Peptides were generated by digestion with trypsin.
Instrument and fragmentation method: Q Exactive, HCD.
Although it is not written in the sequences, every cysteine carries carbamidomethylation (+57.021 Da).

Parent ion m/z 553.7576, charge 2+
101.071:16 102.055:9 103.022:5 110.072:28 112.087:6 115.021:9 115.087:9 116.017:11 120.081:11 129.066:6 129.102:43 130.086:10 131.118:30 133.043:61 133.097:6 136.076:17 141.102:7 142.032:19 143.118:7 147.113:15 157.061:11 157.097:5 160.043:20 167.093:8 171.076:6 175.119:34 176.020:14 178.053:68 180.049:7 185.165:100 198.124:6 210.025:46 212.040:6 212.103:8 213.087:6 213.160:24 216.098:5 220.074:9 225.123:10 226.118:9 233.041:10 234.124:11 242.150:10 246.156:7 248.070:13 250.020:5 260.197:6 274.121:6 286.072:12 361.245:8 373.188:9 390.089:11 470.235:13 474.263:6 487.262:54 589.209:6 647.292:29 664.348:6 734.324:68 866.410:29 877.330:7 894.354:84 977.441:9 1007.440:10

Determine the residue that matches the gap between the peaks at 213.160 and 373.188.
Gap: 160.028 | Match: cysteine (C) with carbamidomethylation | Residue mass: 160.031

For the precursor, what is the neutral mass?
The neutral mass is 1105.501 Da, from (m/z − 1.00728) × 2.

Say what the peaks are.
imm(R-NH3)	112.087
imm(C(cam))	133.043
y1	175.119
a2	185.165
b2	213.160
b3	373.188
y4-NH3	470.235
y4	487.262
y5	647.292
y6	734.324
y7-NH3	877.330
y7	894.354
y8	1007.440

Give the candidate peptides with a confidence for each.
VLCSCPNTR - very high, 99%

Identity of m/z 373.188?
The ion b3 accounts for m/z 373.188: the first 3 residues (VLC), charge 1+.

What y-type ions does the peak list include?
y1, y4, y5, y6, y7 and y8.